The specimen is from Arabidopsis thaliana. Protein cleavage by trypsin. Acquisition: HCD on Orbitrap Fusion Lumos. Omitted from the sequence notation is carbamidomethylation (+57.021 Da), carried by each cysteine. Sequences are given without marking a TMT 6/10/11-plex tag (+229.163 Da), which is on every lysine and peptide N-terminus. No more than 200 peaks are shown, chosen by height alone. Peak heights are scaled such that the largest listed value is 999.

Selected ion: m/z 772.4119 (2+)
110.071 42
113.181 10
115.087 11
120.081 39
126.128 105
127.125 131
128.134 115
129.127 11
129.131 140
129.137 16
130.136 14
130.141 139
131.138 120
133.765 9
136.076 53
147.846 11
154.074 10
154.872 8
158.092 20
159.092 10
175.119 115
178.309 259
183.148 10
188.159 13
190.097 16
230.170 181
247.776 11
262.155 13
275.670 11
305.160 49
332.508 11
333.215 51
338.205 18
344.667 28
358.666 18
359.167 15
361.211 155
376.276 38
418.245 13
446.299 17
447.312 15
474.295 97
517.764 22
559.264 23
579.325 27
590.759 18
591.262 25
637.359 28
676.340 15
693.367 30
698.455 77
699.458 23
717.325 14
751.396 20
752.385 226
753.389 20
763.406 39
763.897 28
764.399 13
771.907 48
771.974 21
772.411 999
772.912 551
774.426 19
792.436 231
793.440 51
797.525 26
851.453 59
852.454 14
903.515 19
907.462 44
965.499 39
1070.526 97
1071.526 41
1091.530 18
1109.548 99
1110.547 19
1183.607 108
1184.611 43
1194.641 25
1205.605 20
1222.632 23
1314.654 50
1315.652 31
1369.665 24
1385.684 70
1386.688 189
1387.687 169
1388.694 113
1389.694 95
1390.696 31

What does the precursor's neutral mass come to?
Taking the proton mass 1.00728 off the m/z and then multiplying by 2 gives 1542.809 Da.

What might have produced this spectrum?
MIYDVNSGLFR
Estimated confidence: 0.99

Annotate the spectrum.
m/z 120.081: imm. F
m/z 126.128: reporter
m/z 127.125: reporter
m/z 128.134: reporter
m/z 129.127: reporter
m/z 129.131: reporter
m/z 129.137: reporter
m/z 130.136: reporter
m/z 130.141: reporter
m/z 131.138: reporter
m/z 136.076: imm. Y
m/z 158.092: y1-NH3
m/z 175.119: y1
m/z 230.170: intact tag
m/z 305.160: y2-NH3
m/z 333.215: a1
m/z 361.211: b1
m/z 418.245: y3-NH3
m/z 446.299: a2
m/z 474.295: b2
m/z 579.325: y5
m/z 637.359: b3
m/z 676.340: y6-NH3
m/z 693.367: y6
m/z 752.385: b4
m/z 753.389: b4+i
m/z 763.406: precursor-H2O²⁺
m/z 763.897: precursor-NH3²⁺
m/z 764.399: precursor-NH3²⁺+i
m/z 772.411: precursor²⁺
m/z 772.912: precursor²⁺+i
m/z 774.426: y7-H2O
m/z 792.436: y7
m/z 793.440: y7+i
m/z 851.453: b5
m/z 852.454: b5+i
m/z 907.462: y8
m/z 965.499: b6
m/z 1070.526: y9
m/z 1071.526: y9+i
m/z 1091.530: b8-H2O
m/z 1109.548: b8
m/z 1110.547: b8+i
m/z 1183.607: y10
m/z 1184.611: y10+i
m/z 1194.641: a9
m/z 1205.605: b9-NH3
m/z 1222.632: b9

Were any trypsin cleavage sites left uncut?
Missed sites: 0.

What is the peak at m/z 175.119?
For m/z 175.119, the assignment is y1: the last residue (R), charge 1+.

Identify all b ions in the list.
b1, b2, b3, b4, b5, b6, b8 and b9.

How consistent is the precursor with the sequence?
The theoretical m/z is 772.4106, which gives an error of +1.6 ppm.